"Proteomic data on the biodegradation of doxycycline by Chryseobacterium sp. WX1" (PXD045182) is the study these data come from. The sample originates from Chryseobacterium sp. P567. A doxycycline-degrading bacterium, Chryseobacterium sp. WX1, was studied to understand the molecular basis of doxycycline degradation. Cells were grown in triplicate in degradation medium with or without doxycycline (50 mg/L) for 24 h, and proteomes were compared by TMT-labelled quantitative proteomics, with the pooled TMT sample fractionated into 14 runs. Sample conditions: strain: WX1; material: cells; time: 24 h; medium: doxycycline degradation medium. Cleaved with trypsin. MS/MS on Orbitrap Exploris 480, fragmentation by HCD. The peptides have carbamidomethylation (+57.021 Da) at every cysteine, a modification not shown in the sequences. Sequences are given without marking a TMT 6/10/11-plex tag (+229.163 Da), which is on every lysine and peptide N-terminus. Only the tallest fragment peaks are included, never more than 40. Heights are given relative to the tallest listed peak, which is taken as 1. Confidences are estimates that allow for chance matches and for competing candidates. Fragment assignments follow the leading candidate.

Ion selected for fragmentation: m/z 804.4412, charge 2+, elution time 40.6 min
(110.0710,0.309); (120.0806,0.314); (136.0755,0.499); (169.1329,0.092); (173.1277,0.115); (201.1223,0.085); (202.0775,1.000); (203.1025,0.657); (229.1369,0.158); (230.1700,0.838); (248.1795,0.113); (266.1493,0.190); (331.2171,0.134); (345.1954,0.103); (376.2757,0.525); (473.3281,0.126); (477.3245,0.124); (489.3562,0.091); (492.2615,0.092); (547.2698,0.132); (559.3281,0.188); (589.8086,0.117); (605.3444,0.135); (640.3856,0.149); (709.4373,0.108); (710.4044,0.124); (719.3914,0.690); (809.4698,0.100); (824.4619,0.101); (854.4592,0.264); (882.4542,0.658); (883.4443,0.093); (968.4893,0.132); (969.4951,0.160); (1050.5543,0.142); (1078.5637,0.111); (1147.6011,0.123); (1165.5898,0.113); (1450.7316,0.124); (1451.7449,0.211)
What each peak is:
230.1700	whole tag
376.2757	y1
136.0755	imm Y
120.0806	imm F
559.3281	b3
969.4951	b6 isotope
640.3856	y3
331.2171	b1
968.4893	b6
477.3245	y2
Plausible peptides:
- TLDFFDYTK [99%]
Elemental formula: C71[13C]8H116N12[15N]2O21; Calculated monoisotopic mass: 1606.8649 Da; Precursor mass error: +1.9 ppm; Intensity explained: 32%; Bonds covered: 5 of 8; Residues whose order the peaks leave open: L2-D3, F4-D6